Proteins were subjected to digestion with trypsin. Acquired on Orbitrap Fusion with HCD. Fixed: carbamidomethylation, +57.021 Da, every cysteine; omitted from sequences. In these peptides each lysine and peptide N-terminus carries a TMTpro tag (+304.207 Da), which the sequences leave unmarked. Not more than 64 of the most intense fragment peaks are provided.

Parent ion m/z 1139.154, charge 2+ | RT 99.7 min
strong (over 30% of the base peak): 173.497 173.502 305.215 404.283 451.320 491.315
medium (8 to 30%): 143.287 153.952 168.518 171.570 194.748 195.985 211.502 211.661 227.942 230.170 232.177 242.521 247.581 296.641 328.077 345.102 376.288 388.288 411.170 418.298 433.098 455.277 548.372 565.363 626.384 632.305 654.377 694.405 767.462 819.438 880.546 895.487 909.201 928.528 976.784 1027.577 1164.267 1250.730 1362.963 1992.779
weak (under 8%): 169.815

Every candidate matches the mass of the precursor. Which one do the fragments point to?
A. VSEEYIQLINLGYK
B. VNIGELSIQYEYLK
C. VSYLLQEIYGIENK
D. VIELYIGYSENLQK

Choose C, VSYLLQEIYGIENK.

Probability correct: 99%
Fragment matches: {"y1": 451.320, "y2": 565.363, "y3": 694.405, "y6": 1027.577, "b1": 404.283, "b2": 491.315, "b3": 654.377, "b4": 767.462, "b5": 880.546, "b8": 1250.730, "a1": 376.288, "a3": 626.384, "tag ion": 305.215}